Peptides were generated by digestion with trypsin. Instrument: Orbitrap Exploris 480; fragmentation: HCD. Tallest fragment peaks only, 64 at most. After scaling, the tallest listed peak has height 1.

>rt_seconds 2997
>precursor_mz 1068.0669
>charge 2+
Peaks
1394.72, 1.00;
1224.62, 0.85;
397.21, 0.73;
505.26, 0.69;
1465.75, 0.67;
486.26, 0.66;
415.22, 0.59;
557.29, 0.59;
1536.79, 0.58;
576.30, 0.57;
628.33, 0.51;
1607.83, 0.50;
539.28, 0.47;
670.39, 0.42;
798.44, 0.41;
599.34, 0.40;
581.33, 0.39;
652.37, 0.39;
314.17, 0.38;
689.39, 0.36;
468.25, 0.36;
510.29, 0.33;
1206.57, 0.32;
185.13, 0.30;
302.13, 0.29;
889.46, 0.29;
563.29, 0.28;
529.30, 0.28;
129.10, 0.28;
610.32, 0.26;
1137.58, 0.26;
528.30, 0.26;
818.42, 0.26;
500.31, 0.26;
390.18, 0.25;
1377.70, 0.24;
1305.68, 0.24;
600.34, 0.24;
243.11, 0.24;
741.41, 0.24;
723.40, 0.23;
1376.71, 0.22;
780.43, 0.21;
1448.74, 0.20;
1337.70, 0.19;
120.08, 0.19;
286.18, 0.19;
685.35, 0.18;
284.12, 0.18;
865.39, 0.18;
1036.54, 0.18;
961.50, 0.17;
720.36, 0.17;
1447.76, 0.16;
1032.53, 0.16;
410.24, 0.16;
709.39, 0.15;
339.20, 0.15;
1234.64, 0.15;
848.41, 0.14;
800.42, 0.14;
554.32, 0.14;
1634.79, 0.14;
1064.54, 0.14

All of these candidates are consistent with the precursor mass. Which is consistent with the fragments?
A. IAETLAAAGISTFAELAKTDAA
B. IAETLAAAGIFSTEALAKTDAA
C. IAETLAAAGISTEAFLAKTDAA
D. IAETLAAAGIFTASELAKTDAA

Result: A, IAETLAAAGISTFAELAKTDAA. Matched b and y ions: 21 for A, 19 for B, 19 for C and 19 for D.

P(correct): 0.99
Peak assignments: 1394.72 y14+ | 1224.62 y12+ | 397.21 b4-H2O+ | 505.26 y5+ | 1465.75 y15+ | 415.22 b4+ | 1536.79 y16+ | 576.30 y6+ | 1607.83 y17+ | 670.39 b7+ | 798.44 b9+ | 599.34 b6+ | 581.33 b6-H2O+ | 652.37 b7-H2O+ | 314.17 b3+ | 689.39 y7+ | 510.29 b5-H2O+ | 185.13 b2+ | 302.13 int(AET) | 889.46 y9+ | 1137.58 y11+ | 528.30 b5+ | 818.42 y8+ | 500.31 a5+ | 1377.70 y14-NH3+ | 741.41 b8+ | 723.40 b8-H2O+ | 1376.71 y14-H2O+ | 780.43 b9-H2O+ | 1448.74 y15-NH3+ | 1337.70 y13+ | 120.08 F immonium | 286.18 a3+ | 284.12 int(AET-H2O) | 1036.54 y10+ | 1447.76 y15-H2O+ | 800.42 y8-H2O+